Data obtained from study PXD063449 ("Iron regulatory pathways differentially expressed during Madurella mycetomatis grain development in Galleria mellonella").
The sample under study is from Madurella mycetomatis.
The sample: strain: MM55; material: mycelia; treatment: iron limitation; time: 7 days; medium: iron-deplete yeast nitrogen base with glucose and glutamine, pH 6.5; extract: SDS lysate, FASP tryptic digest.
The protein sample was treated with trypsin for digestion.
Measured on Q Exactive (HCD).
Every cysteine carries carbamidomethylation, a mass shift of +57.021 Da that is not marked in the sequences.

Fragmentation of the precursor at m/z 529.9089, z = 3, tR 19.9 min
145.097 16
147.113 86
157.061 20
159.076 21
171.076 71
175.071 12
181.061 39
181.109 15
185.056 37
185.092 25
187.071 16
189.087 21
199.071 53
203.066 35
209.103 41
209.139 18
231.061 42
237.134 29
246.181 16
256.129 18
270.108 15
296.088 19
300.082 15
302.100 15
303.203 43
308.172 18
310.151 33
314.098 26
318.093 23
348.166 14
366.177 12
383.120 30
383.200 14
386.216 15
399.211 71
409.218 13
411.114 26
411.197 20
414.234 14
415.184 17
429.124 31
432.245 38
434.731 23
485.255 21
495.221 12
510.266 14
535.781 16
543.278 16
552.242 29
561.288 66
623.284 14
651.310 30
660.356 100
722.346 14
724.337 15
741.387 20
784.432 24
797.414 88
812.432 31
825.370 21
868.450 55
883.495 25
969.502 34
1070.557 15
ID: ESDDATTAHVEEGVK [confident, 99%]
Theoretical neutral mass: 1586.7060 Da
Mass error: -0.7 ppm
Share of listed intensity explained: 70%
Backbone bonds with an ion: 10 of 14
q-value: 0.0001
From protein: Septin spn3 (MMYC01_201284, A0A175WFT3)
Protein positions: 43-57
Taxon: Madurella mycetomatis
Measured neutral mass: 1586.705 Da
Fragment annotation:
- 147.113: y1
- 246.181: y2
- 303.203: y3
- 432.245: y4
- 561.288: y5
- 660.356: y6
- 797.414: y7
- 399.211: y7 2+
- 868.450: y8
- 434.731: y8 2+
- 969.502: y9
- 485.255: y9 2+
- 1070.557: y10
- 535.781: y10 2+
- 414.234: y4-H2O
- 543.278: y5-H2O
- 199.071: b2-H2O
- 314.098: b3-H2O
- 429.124: b4-H2O
- 189.087: a2
- 159.076: int(DA-CO)
- 175.071: int(SD-CO)
- 181.109: int(AH-CO)
- 185.056: int(SD-H2O)
- 187.071: int(DA)
- 203.066: int(SD)
- 209.103: int(AH)
- 209.139: int(HV-CO)
- 231.061: int(DD)
- 237.134: int(HV)
- 300.082: int(SDD-H2O)
- 302.100: int(DDA)
- 308.172: int(AHV)
- 310.151: int(TAH)
- 318.093: int(SDD)
- 348.166: int(HVE-H2O)
- 366.177: int(HVE)
- 409.218: int(TAHV)
- 411.197: int(TTAH)
- 415.184: int(VEEG)
- 495.221: int(HVEE)